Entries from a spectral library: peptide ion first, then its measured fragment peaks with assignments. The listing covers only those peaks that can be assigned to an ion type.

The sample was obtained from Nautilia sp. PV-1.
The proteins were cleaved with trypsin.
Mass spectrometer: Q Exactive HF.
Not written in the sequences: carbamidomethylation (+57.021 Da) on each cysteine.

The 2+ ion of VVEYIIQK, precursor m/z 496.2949
129.102 744 y1-H2O; 130.086 94 y1-NH3; 136.076 67 immonium Y; 147.113 225 y1; 171.149 999 a2;
199.144 351 b2; 257.160 107 y2-H2O; 258.144 255 y2-NH3; 275.171 234 y2; 388.254 259 y3;
406.197 229 int(EYI); 501.337 80 y4; 664.400 182 y5; 793.445 464 y6; 892.504 136 y7
Estimated probability: 99%

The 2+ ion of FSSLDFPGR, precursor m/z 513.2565
120.081 999 immonium F; 173.128 85 int(SL-CO); 175.119 110 y1; 201.123 86 int(SL); 207.112 458 a2;
217.097 208 b2-H2O; 235.107 76 b2; 304.128 107 b3-H2O; 312.167 73 y3-NH3; 329.192 217 y3;
476.260 685 y4; 591.285 479 y5; 704.369 211 y6; 791.401 520 y7; 878.434 300 y8
Estimated probability: 99%

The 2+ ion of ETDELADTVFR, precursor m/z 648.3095
102.055 52 a1; 120.081 58 immonium F; 175.119 93 y1; 213.087 77 b2-H2O; 217.082 55 int(TD);
245.077 457 int(DE); 322.188 81 y2; 328.113 162 b3-H2O; 346.124 82 b3; 421.253 66 y3;
457.155 187 b4-H2O; 522.303 400 y4; 637.330 270 y5; 708.366 999 y6; 821.450 501 y7;
950.491 163 y8; 1065.516 345 y9
Estimated probability: 99%

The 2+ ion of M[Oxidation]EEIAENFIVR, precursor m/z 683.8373
120.081 130 immonium F; 175.119 338 y1; 249.090 171 a2; 259.074 102 b2-H2O; 277.085 669 b2;
387.271 96 y3; 406.128 527 b3; 648.380 149 y5; 777.421 358 y6; 848.464 999 y7;
961.550 751 y8; 1090.594 505 y9
Estimated probability: 99%

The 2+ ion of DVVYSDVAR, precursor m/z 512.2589
136.076 132 immonium Y; 175.119 90 y1; 187.108 999 a2; 215.102 578 b2; 229.129 48 y2-NH3;
235.144 144 int(VY-CO); 246.156 13 y2; 251.102 12 int(YS); 263.138 45 int(VY); 302.135 14 int(SDV);
314.171 91 b3; 345.224 235 y3; 366.129 46 int(YSD); 373.170 16 int(SDVA); 460.251 74 y4;
465.199 21 int(VYSD); 547.283 455 y5; 692.336 25 y6-H2O; 710.346 799 y6; 809.414 564 y7
Estimated probability: 99%